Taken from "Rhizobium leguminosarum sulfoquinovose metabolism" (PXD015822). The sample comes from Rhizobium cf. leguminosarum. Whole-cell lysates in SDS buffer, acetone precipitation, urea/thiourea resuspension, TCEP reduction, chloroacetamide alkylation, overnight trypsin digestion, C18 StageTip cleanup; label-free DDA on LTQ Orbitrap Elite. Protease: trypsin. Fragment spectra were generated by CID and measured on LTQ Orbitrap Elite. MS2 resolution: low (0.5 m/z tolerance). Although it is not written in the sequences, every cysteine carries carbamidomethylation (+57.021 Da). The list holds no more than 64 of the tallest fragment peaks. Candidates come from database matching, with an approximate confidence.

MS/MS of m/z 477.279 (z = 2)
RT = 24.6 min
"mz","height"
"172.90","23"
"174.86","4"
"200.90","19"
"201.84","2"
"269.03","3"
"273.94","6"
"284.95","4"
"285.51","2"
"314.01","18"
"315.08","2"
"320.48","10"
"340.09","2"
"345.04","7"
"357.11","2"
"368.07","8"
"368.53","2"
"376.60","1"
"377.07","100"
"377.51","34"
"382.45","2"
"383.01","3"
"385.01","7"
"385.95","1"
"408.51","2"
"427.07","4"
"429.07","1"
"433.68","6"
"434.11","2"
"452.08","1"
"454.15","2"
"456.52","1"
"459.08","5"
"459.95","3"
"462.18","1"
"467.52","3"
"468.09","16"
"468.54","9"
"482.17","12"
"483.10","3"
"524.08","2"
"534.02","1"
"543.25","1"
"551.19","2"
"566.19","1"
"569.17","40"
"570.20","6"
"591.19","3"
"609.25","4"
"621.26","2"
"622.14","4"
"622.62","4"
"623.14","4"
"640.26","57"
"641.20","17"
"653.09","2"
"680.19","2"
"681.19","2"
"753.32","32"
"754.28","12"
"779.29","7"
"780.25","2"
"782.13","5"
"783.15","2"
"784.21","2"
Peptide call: SLLASHAVR (99%)
Modifications: none | Chemical formula: C41H72N14O12 | Monoisotopic mass: 952.5454 Da | Bond coverage: 8 of 8 | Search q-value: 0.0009 | Neutral mass: 952.543 Da | Specificity: one end was not made by the enzyme | Stretches of unproven order: none
Interpreted peaks:
- a2+, 172.90
- y1+, 174.86
- b2+, 200.90
- y2+, 273.94
- b3+, 314.01
- y6++, 320.48
- y3+, 345.04
- y7++, 377.07
- b4+, 385.01
- b4+ isotope, 385.95
- y8++, 433.68
- b5-H2O+, 454.15
- precursor-H2O++, 468.09
- y4+, 482.17
- y4+ isotope, 483.10
- y5+, 569.17
- y5+ isotope, 570.20
- b6-H2O+, 591.19
- b6+, 609.25
- y6-H2O+, 622.14
- y6+, 640.26
- y6+ isotope, 641.20
- b7+, 680.19
- y7+, 753.32
- y7+ isotope, 754.28
- b8+, 779.29
- b8+ isotope, 780.25